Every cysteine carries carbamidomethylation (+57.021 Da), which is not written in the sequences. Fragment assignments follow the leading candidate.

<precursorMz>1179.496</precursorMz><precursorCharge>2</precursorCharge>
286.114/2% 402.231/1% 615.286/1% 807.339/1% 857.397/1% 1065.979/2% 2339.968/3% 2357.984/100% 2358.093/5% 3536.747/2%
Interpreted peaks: 286.114 b(3), 402.231 y(4), 615.286 b(6)
Best candidate: NNGMVVMDGDTCTCICKPGTK (possible)

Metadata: The protease used was trypsin. Spectra were acquired on timsTOF Pro.